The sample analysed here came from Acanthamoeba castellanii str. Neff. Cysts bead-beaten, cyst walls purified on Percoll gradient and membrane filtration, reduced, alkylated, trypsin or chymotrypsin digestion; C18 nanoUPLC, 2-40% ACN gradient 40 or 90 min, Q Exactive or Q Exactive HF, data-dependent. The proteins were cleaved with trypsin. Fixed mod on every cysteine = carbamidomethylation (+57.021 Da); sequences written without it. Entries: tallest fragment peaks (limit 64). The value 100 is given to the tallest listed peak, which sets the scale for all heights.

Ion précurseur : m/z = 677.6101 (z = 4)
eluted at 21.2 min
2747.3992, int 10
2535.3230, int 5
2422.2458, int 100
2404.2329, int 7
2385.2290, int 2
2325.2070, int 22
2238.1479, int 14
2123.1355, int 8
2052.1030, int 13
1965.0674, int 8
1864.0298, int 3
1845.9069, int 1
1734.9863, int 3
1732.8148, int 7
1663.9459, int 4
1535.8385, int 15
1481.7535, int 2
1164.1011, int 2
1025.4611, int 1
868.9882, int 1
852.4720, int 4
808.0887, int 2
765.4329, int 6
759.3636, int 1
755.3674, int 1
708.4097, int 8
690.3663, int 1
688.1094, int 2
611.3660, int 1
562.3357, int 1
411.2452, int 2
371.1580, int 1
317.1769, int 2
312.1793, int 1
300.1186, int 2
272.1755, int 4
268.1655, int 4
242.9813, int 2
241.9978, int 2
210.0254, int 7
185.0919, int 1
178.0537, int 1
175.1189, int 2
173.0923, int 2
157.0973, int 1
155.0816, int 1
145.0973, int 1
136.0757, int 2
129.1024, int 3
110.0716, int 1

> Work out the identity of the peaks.
* 175.1189 = y1 +R
* 1535.8385 = y13
* 1663.9459 = y14 +K
* 1734.9863 = y15 +A
* 1864.0298 = y16 +E
* 1965.0674 = y17 +T
* 2052.1030 = y18 +S
* 2123.1355 = y19 +A
* 2238.1479 = y20 +D
* 2325.2070 = y21 +S
* 2422.2458 = y22 +P
* 808.0887 = y22³⁺
* 2535.3230 = y23 +L
* 173.0923 = b2 +AT
* 2404.2329 = y22-H2O
* 155.0816 = b2-H2O
* 268.1655 = b3-H2O
* 145.0973 = a2
* 157.0973 = int PS-CO
* 185.0919 = int PS
* 300.1186 = int PSD
* 371.1580 = int PSDA
* 110.0716 = Imm-H
* 136.0757 = Imm-Y

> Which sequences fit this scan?
1. ATLPSDASTEAKPNRPLSPHVSIYR [very strong]

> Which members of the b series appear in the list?
b2.

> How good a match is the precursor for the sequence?
The deviation from the calculated m/z of 677.6095 is +0.9 ppm.

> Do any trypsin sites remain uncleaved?
None present.